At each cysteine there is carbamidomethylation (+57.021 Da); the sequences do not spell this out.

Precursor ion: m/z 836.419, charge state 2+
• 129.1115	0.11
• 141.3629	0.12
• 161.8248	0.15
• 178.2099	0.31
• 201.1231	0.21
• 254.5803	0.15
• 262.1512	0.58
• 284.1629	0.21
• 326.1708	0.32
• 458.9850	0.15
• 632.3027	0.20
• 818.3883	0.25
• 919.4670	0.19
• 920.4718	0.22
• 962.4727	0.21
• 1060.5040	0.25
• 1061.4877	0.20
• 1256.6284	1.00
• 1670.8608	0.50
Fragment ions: 1256.63: y11, 262.15: y2, 326.17: int. PVE, 818.39: y7, 1060.50: y9, 201.12: b2, 284.16: b3-H2O, 632.30: y6
Sequences that fit:
  VTTNPVELWASPN(+0.98)SR - 0.90
Elemental formula: C73H114N20O25; Bonds covered: 6 of 14; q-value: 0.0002; From protein: NPC intracellular cholesterol transporter 1 isoform X1 (LOC113497190, A0A7E5VWB4); Observed mass: 1670.823 Da

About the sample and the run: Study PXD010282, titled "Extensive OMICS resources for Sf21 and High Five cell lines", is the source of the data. The study's record names Spodoptera frugiperda and Trichoplusia ni. The sample: strain: High Five; material: cells; extract: tryptic peptides, high pH reversed-phase prefractionated; method: MaxQuant Andromeda peak list, HCD FTMS. Digestion protease: trypsin. The peak lists were processed by MaxQuant, which moves fragments of known charge to their 1+ m/z.